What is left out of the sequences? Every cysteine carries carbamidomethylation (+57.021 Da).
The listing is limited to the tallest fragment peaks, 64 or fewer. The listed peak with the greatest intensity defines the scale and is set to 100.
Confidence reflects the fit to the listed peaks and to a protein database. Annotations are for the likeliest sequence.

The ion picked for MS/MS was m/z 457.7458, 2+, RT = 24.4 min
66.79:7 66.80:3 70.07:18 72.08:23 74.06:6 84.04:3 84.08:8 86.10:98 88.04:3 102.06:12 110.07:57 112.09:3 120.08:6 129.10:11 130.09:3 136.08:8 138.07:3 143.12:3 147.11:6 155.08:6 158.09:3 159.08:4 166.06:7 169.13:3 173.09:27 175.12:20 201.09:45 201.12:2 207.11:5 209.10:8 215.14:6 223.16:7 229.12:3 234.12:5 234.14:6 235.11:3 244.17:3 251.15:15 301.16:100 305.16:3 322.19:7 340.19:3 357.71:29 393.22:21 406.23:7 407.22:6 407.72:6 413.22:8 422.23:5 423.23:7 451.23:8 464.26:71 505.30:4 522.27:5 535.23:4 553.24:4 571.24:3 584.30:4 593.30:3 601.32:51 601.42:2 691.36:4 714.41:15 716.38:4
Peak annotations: 84.04 -> E-H2O immonium, 86.10 -> L/I immonium, 102.06 -> E immonium, 110.07 -> H immonium, 112.09 -> R-NH3 immonium, 120.08 -> F immonium, 158.09 -> y1-NH3, 173.09 -> a2, 175.12 -> y1, 201.09 -> b2, 209.10 -> internal-HA, 223.16 -> internal-IH-CO, 251.15 -> internal-IH, 301.16 -> y5^2+, 305.16 -> y2-NH3, 322.19 -> y2, 357.71 -> y6^2+, 393.22 -> y3, 413.22 -> y7-H2O^2+, 422.23 -> y7^2+, 423.23 -> a4, 451.23 -> b4, 464.26 -> y4, 522.27 -> b5, 584.30 -> y5-NH3, 593.30 -> b6, 601.32 -> y5, 714.41 -> y6
Leading candidate: AEIHAAFR
P(correct): 0.99
Modifications: none
Elemental formula: C41H63N13O11
Precursor mass error: +0.1 ppm
Matched intensity: 76%
Bonds covered: 7 of 7
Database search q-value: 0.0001
Measured neutral mass: 913.477 Da
Residues the ladder does not order: none

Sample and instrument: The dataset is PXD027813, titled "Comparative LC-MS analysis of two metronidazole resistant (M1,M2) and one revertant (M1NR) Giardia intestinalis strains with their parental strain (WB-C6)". The sample comes from Giardia lamblia ATCC 50803. Experimental condition: material: trophozoite cells; medium: TYI-S-33; strain: WB-C6; genotype: parental, metronidazole sensitive. Proteolysis: trypsin. The mass spectrometer used was Q Exactive Plus, with HCD as the fragmentation method.